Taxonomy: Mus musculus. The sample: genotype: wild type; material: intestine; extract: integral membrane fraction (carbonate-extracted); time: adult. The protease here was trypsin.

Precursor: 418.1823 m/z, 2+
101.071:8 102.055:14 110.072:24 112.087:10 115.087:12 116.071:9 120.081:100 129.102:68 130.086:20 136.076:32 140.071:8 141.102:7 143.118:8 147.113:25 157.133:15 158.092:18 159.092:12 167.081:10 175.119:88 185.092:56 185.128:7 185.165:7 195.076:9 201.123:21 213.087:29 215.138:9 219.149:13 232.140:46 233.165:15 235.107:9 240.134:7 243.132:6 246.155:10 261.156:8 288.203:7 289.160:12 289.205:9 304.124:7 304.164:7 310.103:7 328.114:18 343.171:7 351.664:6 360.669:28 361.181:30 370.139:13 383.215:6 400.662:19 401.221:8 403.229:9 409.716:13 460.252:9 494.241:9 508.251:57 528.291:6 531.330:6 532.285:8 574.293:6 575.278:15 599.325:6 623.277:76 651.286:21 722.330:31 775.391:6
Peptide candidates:
1. DPDFEGR, 99%
Molecular formula: C35H50N10O14
Precursor mass error: -0.9 ppm
Share of listed intensity explained: 50%
Backbone bonds with an ion: 6 of 6
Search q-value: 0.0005
Organism: Mus musculus
Residues the ladder does not order: none
Identified fragments: 120.081 is immonium F; 175.119 is y1; 623.277 is y5; 508.251 is y4; 185.092 is a2; 232.140 is y2; 361.181 is y3; 213.087 is b2; 360.669 is y6++; 158.092 is y1-NH3; 328.114 is b3; 102.055 is immonium E; 112.087 is immonium R-NH3; 195.076 is b2-H2O; 343.171 is y3-H2O; 310.103 is b3-H2O; 351.664 is y6-H2O++